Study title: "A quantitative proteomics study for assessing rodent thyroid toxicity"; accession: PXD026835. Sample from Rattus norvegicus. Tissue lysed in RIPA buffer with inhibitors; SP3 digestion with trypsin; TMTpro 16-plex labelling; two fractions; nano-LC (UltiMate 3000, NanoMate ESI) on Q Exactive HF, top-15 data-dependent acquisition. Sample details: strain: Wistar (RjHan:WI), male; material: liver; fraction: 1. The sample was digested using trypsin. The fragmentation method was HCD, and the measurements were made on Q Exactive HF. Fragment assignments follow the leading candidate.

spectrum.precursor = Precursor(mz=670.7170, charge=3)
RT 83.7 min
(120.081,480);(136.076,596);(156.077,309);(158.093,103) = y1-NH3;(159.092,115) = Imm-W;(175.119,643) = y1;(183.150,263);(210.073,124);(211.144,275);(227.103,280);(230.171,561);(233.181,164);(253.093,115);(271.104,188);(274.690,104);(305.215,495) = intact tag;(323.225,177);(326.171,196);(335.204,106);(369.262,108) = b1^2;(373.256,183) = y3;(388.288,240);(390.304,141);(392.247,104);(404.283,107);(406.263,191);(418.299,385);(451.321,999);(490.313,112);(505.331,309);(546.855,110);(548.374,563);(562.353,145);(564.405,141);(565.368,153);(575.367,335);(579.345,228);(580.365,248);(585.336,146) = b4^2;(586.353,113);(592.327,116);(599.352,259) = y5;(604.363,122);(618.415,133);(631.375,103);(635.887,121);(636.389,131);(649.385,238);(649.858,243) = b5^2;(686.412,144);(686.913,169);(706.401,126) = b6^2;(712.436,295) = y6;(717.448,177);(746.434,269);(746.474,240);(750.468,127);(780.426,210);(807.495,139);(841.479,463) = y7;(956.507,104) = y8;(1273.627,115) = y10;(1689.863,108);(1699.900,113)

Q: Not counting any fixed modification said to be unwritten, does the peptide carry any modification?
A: Yes: a TMTpro tag on the N-terminus and a TMTpro tag on K1.

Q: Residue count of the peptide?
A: Residue count: 11.

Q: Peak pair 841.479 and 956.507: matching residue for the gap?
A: Measured gap 115.028 versus residue mass 115.027: a match to aspartate (D).

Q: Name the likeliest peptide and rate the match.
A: (+304.21)-K(+304.21)MWDELPEVVR [0.99]